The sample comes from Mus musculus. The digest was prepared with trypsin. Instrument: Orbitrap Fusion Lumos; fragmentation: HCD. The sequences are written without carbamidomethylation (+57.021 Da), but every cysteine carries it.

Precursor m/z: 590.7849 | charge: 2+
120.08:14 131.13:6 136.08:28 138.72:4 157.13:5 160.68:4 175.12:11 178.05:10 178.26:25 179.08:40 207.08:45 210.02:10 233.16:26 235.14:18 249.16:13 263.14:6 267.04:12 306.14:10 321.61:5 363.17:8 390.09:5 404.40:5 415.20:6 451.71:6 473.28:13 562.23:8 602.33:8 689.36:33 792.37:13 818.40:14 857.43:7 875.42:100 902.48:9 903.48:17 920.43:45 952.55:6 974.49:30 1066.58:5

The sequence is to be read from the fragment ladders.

Given a precursor m/z of 590.7849 and a charge of 2+, the neutral mass equals 1179.555 Da.

With water plus a proton (19.018) as the starting point, the y ladder from the C-terminus reads:
y1 175.12: +156.10 = R
y ion 473.28: +298.16 = an unassigned stretch
y ion 602.33: +129.05 = E
y ion 689.36: +87.03 = S
y ion 818.40: +129.04 = E
y ion 875.42: +57.02 = G
y ion 974.49: +99.07 = V
Remaining mass between the last y ion and MH+: 206.07 = Y with the terminal +43.01

Here is the b series, read from the N-terminus and starting from a proton (1.007):
b1 207.08: +206.07 = Y with the terminal +43.01
b2 306.14: +99.06 = V
b3 363.17: +57.03 = G

Reading, N- to C-terminus: [+43.0058]-YVGESE(298.16 Da)R (unresolved stretches are given as masses).

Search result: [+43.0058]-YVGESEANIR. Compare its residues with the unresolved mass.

The gap of 298.16 is ANI, calculated 298.164.
Whole peptide: calculated 1179.552 Da, measured 1179.555.

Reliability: 90%
Peak annotations: 875.42: y8, 207.08: b1, 179.08: a1, 689.36: y6, 974.49: y9, 136.08: imm(Y), 818.40: y7, 473.28: y4, 175.12: y1, 306.14: b2, 363.17: b3, 602.33: y5